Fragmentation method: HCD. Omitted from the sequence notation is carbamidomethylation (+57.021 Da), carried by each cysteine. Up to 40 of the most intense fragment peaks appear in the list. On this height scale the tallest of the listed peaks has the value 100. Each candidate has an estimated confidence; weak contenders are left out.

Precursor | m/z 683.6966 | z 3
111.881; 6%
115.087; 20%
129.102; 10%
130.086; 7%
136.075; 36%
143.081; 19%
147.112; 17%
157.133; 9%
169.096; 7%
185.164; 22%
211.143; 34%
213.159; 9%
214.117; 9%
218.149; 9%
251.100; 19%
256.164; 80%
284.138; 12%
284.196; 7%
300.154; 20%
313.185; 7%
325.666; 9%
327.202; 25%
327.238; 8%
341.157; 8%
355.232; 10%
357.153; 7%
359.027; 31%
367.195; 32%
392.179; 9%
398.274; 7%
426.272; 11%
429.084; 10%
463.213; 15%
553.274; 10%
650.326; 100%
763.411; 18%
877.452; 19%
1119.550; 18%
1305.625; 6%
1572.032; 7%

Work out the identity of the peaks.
[(115.09, "a2"), (129.10, "y1-H2O"), (130.09, "y1-NH3"), (136.08, "Y immonium"), (143.08, "b2"), (147.11, "y1"), (185.16, "internal LV-CO"), (211.14, "internal LP"), (213.16, "internal LV"), (256.16, "b3"), (284.14, "internal PW"), (284.20, "internal ALV"), (300.15, "internal AID"), (325.67, "y5²⁺"), (327.24, "a4"), (341.16, "internal PWG"), (355.23, "b4"), (357.15, "internal NQN"), (367.20, "y3"), (392.18, "internal IDY"), (398.27, "a5"), (426.27, "b5"), (463.21, "internal AIDY"), (553.27, "y4"), (650.33, "y5"), (763.41, "y6"), (877.45, "y7"), (1119.55, "y9")]

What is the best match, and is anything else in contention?
1. AALVAIDYINQNLPWGYK - 0.99

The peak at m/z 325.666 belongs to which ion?
The peak at m/z 325.666 is the ion y5²⁺, which here means the last 5 residues (PWGYK), charge 2+.

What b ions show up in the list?
b2, b3, b4 and b5.

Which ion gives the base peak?
Ion y5 is the peak at m/z 650.326: the last 5 residues (PWGYK), charge 1+.